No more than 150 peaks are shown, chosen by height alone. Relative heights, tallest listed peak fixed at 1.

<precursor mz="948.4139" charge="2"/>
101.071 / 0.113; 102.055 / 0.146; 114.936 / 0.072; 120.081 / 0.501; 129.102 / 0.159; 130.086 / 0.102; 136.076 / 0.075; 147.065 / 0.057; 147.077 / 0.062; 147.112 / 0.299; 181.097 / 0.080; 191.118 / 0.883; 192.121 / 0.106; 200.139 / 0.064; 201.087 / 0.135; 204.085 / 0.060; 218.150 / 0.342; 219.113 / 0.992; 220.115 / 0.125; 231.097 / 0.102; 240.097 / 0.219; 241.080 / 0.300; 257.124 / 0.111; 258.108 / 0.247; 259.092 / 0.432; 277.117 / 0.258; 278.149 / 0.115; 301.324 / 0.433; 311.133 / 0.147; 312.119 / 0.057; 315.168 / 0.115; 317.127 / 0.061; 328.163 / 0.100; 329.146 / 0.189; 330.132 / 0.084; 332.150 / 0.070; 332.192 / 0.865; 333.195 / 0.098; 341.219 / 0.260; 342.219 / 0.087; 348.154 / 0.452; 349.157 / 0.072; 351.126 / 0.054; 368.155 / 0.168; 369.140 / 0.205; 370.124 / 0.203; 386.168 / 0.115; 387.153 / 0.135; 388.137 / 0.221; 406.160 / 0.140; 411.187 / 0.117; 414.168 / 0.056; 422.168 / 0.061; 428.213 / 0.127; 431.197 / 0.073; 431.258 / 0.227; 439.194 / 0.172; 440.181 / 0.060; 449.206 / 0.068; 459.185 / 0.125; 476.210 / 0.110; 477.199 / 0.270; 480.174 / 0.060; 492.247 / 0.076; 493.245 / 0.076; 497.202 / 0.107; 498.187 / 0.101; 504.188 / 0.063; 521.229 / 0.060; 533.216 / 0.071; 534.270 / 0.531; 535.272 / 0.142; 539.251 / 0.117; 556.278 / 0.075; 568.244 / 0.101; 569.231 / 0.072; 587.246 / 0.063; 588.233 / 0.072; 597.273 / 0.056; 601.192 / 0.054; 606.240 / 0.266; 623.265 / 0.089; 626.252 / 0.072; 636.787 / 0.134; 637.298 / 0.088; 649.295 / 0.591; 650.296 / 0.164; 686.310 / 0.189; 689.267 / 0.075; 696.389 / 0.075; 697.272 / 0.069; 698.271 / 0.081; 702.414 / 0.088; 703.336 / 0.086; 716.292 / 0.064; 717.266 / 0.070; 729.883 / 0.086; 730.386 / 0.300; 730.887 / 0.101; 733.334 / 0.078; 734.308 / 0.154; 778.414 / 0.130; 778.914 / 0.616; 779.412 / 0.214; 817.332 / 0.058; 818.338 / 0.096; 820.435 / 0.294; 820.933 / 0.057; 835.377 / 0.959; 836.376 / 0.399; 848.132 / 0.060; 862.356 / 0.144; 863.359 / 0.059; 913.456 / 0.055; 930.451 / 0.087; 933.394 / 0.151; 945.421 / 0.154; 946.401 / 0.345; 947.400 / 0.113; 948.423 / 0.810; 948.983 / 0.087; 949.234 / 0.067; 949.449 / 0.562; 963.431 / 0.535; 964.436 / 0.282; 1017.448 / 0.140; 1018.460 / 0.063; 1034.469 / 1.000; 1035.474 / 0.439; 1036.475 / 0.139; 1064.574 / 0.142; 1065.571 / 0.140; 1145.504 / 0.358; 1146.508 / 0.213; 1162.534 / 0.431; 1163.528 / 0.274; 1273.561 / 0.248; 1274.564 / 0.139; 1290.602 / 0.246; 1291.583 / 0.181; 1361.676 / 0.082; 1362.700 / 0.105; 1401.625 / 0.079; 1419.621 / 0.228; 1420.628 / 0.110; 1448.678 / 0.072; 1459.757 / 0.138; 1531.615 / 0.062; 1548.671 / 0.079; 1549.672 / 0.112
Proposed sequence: AFEEEQQAQWDCVNAK
Chance of being right: 0.99
PTMs: none
Elemental formula: C81H118N22O29S
Mass error: -1.2 ppm
Explained intensity: 67%
From protein: Copine-7 (Cpne7, Q0VE82)
Residues: 253-268
Marked peaks:
imm. Q 101.071
imm. E 102.055
imm. F 120.081
y1-H2O 129.102
y1-NH3 130.086
y1 147.112
a2 191.118
a2 M+1 192.121
y2-H2O 200.139
y2 218.150
b2 219.113
b2 M+1 220.115
int. EE-CO 231.097
int. EQ-H2O 240.097
int. EE-H2O 241.080
int. QQ 257.124
int. EQ 258.108
int. EE 259.092
int. FE 277.117
y3-NH3 315.168
int. CVN 317.127
int. QQA 328.163
y3 332.192
y3 M+1 333.195
b3 348.154
b3 M+1 349.157
int. EQQ-H2O 368.155
int. EEQ-H2O 369.140
int. EEE-H2O 370.124
int. EQQ 386.168
int. EEQ 387.153
int. EEE 388.137
int. FEE 406.160
y4 431.258
a4 449.206
b4-H2O 459.185
b4 477.199
int. WDCV 504.188
y5 534.270
y5 M+1 535.272
b5-H2O 588.233
b5 606.240
y11-H2O 2+ 636.787
y6 649.295
y6 M+1 650.296
b6-H2O 716.292
b6-NH3 717.266
b6 734.308
y7-NH3 818.338
y7 835.377
y7 M+1 836.376
b7 862.356
b7 M+1 863.359
b8 933.394
y8-H2O 945.421
y8-NH3 946.401
y8-NH3 M+1 947.400
y8 963.431
y8 M+1 964.436
y9-NH3 1017.448
y9-NH3 M+1 1018.460
y9 1034.469
y9 M+1 1035.474
y9 M+2 1036.475
y10-NH3 1145.504
y10-NH3 M+1 1146.508
y10 1162.534
y10 M+1 1163.528
y11-NH3 1273.561
y11-NH3 M+1 1274.564
y11 1290.602
y12-H2O 1401.625
y12 1419.621
y12 M+1 1420.628
y13 1548.671
y13 M+1 1549.672

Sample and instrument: Material from Mus musculus was analysed. Sample details: strain: C57BL/10J; extract: SDS lysate, MED FASP LysC and trypsin digest. enzyme=trypsin. Mass spectrometer Q Exactive HF, fragmentation HCD.